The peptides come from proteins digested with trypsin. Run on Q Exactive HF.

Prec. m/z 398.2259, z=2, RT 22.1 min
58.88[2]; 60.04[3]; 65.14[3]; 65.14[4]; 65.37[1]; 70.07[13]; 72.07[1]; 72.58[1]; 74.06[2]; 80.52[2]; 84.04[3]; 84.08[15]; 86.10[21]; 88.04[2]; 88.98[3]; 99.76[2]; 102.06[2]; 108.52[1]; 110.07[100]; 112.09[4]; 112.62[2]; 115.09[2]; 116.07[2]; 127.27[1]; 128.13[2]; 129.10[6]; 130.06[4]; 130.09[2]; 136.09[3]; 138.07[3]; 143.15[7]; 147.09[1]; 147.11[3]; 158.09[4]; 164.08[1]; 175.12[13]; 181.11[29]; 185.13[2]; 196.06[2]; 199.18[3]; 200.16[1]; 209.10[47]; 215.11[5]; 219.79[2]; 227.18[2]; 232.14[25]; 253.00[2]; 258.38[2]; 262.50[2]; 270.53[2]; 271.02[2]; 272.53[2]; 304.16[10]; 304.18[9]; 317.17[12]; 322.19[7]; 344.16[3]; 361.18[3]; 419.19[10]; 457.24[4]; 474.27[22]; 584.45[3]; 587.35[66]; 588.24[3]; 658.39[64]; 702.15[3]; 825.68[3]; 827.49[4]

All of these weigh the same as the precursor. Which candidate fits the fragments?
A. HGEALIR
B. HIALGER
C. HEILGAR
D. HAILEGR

Option D, HAILEGR.

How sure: secure
Assigned peaks: imm(H) 110.07; y5 587.35; y6 658.39; b2 209.10; a2 181.11; y2 232.14; y4 474.27; imm(L/I) 86.10; y1 175.12; b3-H2O 304.18; b3 322.19; y2-NH3 215.11; y4-NH3 457.24; imm(R-NH3) 112.09; y1-NH3 158.09; y3-NH3 344.16; y3 361.18; imm(E-H2O) 84.04; int IL-CO 199.18; imm(E) 102.06; int IL 227.18; int AI 185.13